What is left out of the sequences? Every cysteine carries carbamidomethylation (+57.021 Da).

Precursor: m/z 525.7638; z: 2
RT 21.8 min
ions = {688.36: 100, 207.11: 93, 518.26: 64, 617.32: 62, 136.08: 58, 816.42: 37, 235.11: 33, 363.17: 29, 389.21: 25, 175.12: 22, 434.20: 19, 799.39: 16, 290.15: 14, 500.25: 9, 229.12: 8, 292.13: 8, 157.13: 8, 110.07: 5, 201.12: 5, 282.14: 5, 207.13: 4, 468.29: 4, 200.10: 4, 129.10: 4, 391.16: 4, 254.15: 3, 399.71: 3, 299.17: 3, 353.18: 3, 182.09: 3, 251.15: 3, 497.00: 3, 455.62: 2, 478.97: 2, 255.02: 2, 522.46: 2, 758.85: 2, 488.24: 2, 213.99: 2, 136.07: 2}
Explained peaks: {"136.08": "immonium Y", "175.12": "y1+", "200.10": "int QA", "201.12": "int VE-CO", "207.11": "a2+", "229.12": "int VE", "235.11": "b2+", "290.15": "y2+", "292.13": "int YQ", "299.17": "int QAV", "363.17": "b3+", "389.21": "y3+", "399.71": "y7-H2O++", "434.20": "b4+", "500.25": "y4-H2O+", "518.26": "y4+", "617.32": "y5+", "688.36": "y6+", "799.39": "y7-NH3+", "816.42": "y7+"}
Proposed sequence: AYQAVEVDR (99%)
PTMs: none
Molecular formula: C45H71N13O16
Monoisotopic mass: 1049.5142 Da
Intensity explained: 90%
Protein match: Advillin (AVIL, O75366)
Protein's organism: Homo sapiens
Residues the ladder does not order: A1-Y2

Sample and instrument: Species of origin: Homo sapiens. The fragments were produced by HCD.